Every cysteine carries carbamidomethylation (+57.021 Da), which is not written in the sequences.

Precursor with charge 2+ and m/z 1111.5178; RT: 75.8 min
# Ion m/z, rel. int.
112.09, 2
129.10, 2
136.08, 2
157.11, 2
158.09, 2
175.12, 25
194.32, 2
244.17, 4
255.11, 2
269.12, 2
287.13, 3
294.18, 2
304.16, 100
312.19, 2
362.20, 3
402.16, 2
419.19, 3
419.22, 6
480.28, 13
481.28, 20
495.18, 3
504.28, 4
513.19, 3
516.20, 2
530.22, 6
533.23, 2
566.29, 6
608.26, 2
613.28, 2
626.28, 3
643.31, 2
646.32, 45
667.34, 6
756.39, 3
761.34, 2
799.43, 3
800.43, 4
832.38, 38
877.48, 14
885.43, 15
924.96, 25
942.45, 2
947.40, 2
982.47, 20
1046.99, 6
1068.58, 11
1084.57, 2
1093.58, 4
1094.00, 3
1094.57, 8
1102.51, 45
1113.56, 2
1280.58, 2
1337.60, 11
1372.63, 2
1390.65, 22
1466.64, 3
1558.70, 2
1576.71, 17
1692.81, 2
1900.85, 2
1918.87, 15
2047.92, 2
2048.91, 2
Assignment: EEDRIIEGGIYDADLNDER
How sure: almost certain, 99%
PTMs: none
Calculated monoisotopic mass: 2221.0135 Da
Mass error: +3.4 ppm
Intensity explained: 77%
Bond coverage: 15 of 18
Protein match: Cystatin-SA (CST2, P09228)
Measured neutral mass: 2221.021 Da
Residues whose order the peaks leave open: G9-D12
Fragment annotation:
  175.12 y1 +R
  304.16 y2 +E
  419.19 y3 +D
  533.23 y4 +N
  646.32 y5 +L
  761.34 y6 +D
  832.38 y7 +A
  1280.58 y11
  1337.60 y12 +G
  1466.64 y13 +E
  1692.81 y15 +II
  924.96 y16²⁺ +R
  982.47 y17²⁺ +D
  1046.99 y18²⁺ +E
  530.22 b4
  643.31 b5 +I
  756.39 b6 +I
  885.43 b7 +E
  942.45 b8 +G
  1390.65 b12
  1576.71 b14 +AD
  1918.87 b17 +LND
  2047.92 b18 +E
  157.11 y1-H2O
  158.09 y1-NH3
  287.13 y2-NH3
  402.16 y3-NH3
  516.20 y4-NH3
  513.19 b4-NH3
  626.28 b5-NH3
  1372.63 b12-H2O
  1558.70 b14-H2O
  1900.85 b17-H2O
  1102.51 parent-H2O²⁺
  112.09 imm(R-NH3)
  136.08 imm(Y)
  2048.91 b18 13C

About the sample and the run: Derived from Homo sapiens. Sample details: material: saliva; clinical group: healthy; fraction: 6. Peptide fragmentation: HCD.